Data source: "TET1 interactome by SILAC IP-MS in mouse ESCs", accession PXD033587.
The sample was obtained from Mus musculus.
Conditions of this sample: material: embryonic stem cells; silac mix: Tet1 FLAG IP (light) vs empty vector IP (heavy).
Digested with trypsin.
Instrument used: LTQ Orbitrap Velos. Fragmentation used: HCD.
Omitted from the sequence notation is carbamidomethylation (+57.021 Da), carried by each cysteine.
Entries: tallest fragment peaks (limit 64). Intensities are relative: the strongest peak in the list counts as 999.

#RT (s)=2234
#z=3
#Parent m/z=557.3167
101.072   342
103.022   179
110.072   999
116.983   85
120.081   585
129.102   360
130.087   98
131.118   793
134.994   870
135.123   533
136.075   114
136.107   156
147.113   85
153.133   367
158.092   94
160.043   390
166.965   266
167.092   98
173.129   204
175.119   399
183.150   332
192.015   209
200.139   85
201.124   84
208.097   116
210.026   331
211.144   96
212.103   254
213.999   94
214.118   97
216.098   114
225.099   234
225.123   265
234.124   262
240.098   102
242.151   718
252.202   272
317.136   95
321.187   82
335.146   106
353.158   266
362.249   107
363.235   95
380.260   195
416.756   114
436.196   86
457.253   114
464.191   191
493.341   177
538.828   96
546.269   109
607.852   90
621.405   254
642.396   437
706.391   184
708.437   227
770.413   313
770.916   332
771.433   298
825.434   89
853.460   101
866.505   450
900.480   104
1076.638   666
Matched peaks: 153.13 y1 +K[+6.0201], 252.20 y2 +V, 380.26 y3 +Q, 493.34 y4 +I, 621.41 y5 +Q, 708.44 y6 +S, 866.51 y8 +SA, 1076.64 y10 +PL, 538.83 y10(2+), 242.15 b2 +LQ, 135.12 y1-H2O, 136.11 y1-NH3, 362.25 y3-H2O, 363.24 y3-NH3, 706.39 y13-NH3(2+), 770.41 y14-NH3(2+), 225.12 b2-NH3, 335.15 internal QSH-H2O, 353.16 internal QSH, 101.07 immonium Q, 110.07 immonium H, 770.92 y14-NH3(2+) M+1
Suggested sequence: LQQSHPLSASQIQVK[+6.0201] (0.99)
Calculated monoisotopic mass: 1668.9254 Da; Error: +1.7 ppm; Intensity explained: 44%; Bond coverage: 9 of 14